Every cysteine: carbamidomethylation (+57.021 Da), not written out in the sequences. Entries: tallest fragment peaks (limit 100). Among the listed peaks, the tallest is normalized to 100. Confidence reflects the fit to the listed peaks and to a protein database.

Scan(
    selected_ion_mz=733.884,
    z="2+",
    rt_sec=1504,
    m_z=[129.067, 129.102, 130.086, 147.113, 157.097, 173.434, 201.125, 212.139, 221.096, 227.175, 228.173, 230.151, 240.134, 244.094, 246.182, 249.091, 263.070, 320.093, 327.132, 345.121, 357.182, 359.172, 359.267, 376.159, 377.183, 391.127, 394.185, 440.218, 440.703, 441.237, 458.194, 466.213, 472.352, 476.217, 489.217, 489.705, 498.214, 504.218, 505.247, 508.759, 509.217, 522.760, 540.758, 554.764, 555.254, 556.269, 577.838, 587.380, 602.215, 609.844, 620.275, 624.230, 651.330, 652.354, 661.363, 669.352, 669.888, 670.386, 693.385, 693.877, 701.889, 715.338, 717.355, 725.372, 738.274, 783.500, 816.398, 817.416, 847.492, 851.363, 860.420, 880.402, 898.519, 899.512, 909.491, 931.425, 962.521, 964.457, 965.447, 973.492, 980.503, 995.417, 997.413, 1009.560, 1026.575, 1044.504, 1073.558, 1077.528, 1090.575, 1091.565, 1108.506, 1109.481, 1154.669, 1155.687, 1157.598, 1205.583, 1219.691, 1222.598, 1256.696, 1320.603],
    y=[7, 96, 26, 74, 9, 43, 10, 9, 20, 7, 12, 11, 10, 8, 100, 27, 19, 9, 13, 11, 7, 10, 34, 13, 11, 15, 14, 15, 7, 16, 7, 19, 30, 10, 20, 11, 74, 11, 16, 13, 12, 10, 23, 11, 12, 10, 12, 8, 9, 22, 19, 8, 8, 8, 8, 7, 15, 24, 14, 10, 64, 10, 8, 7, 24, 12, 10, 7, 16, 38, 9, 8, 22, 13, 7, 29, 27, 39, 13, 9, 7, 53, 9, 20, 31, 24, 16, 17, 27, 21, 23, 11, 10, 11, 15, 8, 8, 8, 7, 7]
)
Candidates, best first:
1. M(+15.99)TKQDLM(+15.99)DIIVK, firm
Mods: oxidation on M1 and oxidation on M7
Molecular formula: C62H111N15O21S2
Backbone bonds with an ion: 9 of 11
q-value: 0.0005
Source protein: DNA integrity scanning protein DisA (disA, Q8RGW9)
Protein positions: 1-12
Order not shown by the fragments: M1-T2, L6-M7
Ions assigned:
147.113 y1
246.182 y2
359.267 y3
472.352 y4
587.380 y5
847.492 y7
962.521 y8
1090.575 y9
609.844 y10++
249.091 b2
377.183 b3
505.247 b4
620.275 b5
880.402 b7
440.703 b7++
995.417 b8
498.214 b8++
1108.506 b9
554.764 b9++
129.102 y1-H2O
130.086 y1-NH3
228.173 y2-H2O
783.500 y7-CH4SO
1073.558 y9-NH3
359.172 b3-H2O
715.338 b6-H2O
816.398 b7-CH4SO
931.425 b8-CH4SO
489.705 b8-NH3++
1044.504 b9-CH4SO
1157.598 b10-CH4SO
221.096 a2
701.889 precursor-CH4SO++
725.372 precursor-NH3++
Looks chimeric with: M(+15.99)DGAIILNDDCSK/2 at m/z 734.33, with b2 263.070, b3 320.093, b4 391.127, y5 624.230, y6 738.274, y7 851.363, y9 1077.528, y11 1205.583

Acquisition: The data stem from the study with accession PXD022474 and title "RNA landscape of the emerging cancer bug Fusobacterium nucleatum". Sampled organism(s): Fusobacterium nucleatum subsp. nucleatum ATCC 23726. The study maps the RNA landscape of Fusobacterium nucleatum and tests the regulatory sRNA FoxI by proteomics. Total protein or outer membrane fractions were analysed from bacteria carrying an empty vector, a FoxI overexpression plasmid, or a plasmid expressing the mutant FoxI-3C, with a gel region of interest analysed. Sample conditions: strain: ATCC 23726. Digestion was done with trypsin. Instrument used: Orbitrap Fusion. Fragmentation used: HCD.